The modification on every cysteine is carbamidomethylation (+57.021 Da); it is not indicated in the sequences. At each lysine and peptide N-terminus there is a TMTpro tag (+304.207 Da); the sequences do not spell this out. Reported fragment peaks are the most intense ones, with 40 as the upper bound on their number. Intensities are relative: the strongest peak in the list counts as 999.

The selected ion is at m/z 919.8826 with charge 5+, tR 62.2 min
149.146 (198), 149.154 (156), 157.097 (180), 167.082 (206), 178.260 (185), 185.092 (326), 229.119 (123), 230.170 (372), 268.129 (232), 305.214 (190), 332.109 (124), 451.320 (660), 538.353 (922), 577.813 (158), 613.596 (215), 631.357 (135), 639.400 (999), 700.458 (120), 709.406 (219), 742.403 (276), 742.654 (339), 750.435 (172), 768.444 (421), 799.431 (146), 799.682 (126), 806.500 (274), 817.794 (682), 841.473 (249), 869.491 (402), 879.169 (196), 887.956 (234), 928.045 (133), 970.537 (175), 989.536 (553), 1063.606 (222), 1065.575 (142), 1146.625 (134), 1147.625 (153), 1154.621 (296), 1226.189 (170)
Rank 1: KTEKPDQDRDPIDALSEDLDSCPSTTETSK
How sure: 99%
Modified residues: only the fixed ones
Chemical formula: C169[13C]28H324N42[15N]8O71S
Theoretical neutral mass: 4594.3702 Da
Error: +1.4 ppm
Matched intensity: 74%
Source protein: Calpastatin (Cast, P51125)
Location: 715-744
Identified fragments: 157.097 -> int(PS-CO), 167.082 -> int(PS-H2O), 185.092 -> int(PS), 229.119 -> int(ID), 305.214 -> whole tag, 332.109 -> int(SED), 451.320 -> y1, 538.353 -> y2, 577.813 -> y8^2, 639.400 -> y3, 700.458 -> b4^2, 709.406 -> b10^3, 750.435 -> y4-H2O, 768.444 -> y4, 806.500 -> b6^2, 817.794 -> b13^3, 841.473 -> b14^3, 869.491 -> y5, 879.169 -> b15^3, 928.045 -> b8^2, 970.537 -> y6, 989.536 -> b18^3, 1063.606 -> b10^2, 1065.575 -> b20^3, 1154.621 -> y8, 1226.189 -> b13^2

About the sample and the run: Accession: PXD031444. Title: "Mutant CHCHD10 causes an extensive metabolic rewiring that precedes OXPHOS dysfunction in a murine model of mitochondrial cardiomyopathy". Organism: Mus musculus. The sample: material: heart. Digested with trypsin. Mass spectrometer: Orbitrap Fusion Lumos. Fragmentation method: HCD.